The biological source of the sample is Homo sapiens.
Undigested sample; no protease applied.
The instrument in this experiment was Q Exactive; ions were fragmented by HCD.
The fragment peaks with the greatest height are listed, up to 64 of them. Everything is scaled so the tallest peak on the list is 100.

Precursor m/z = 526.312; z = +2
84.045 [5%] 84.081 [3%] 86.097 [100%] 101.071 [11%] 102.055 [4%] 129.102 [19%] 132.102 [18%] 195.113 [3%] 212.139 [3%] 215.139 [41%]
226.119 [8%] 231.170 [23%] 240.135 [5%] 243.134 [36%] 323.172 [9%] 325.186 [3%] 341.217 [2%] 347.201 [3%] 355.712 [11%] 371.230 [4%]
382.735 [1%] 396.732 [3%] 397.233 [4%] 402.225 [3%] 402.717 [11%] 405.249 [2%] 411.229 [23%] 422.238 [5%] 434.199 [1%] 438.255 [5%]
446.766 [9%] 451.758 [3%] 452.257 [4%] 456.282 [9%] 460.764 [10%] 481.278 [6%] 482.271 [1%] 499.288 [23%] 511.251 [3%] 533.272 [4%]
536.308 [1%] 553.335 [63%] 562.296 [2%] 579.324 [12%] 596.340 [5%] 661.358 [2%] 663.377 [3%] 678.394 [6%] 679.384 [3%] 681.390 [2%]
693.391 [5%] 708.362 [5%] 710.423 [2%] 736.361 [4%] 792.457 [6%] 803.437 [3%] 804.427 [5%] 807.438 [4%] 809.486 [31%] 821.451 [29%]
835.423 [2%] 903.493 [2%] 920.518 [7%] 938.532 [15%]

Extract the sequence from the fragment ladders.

The precursor is at m/z 526.312, its charge is 2+, and its neutral mass is 1050.609 Da.

In the y series, reading runs from the C-terminus and begins at water plus a proton (19.018):
y1 132.102: +113.084 = L/I
y2 231.170: +99.068 = V
y4 456.282: +225.112 = a gap that may be P + Q (this step gives no order)
y5 553.335: +97.053 = P
y6 681.390: +128.055 = Q
y7 809.486: +128.096 = K
y8 938.532: +129.046 = E
From: last y ion; to: whole peptide (MH+); difference: 113.08 = L/I

b series read N-terminus first; origin at a proton (1.007):
b2 243.134: +242.127 = a gap that may be E + L/I, or K + N (this step gives no order)
b3 371.230: +128.096 = K
b4 499.288: +128.058 = Q
b5 596.340: +97.052 = P
b6 693.391: +97.051 = P
b7 821.451: +128.060 = Q
b8 920.518: +99.067 = V
(MH+ - H2O) less the final b ion: 113.09 = L/I

With a calculated mass of 1050.607 Da, IEKQPPQVL is the matched peptide. Note that the steps do not separate L from I.

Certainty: 0.99
Peak annotations: 84.045 (imm(E-H2O)); 84.081 (imm(K-NH3)); 86.097 (imm(L/I)); 101.071 (imm(Q)); 102.055 (imm(E)); 132.102 (y1); 195.113 (internal-PP); 215.139 (a2); 226.119 (internal-QP); 231.170 (y2); 243.134 (b2); 323.172 (internal-QPP); 325.186 (internal-PQV); 341.217 (y3-H2O); 347.201 (b6²⁺); 371.230 (b3); 396.732 (y7-NH3²⁺); 402.225 (b7-H2O²⁺); 402.717 (b7-NH3²⁺); 405.249 (y7²⁺); 411.229 (b7²⁺); 422.238 (internal-PPQV); 451.758 (b8-H2O²⁺); 456.282 (y4); 460.764 (b8²⁺); 481.278 (b4-H2O); 499.288 (b4); 536.308 (y5-NH3); 553.335 (y5); 596.340 (b5); 681.390 (y6); 693.391 (b6); 792.457 (y7-NH3); 803.437 (b7-H2O); 804.427 (b7-NH3); 809.486 (y7); 821.451 (b7); 903.493 (b8-NH3); 920.518 (b8); 938.532 (y8)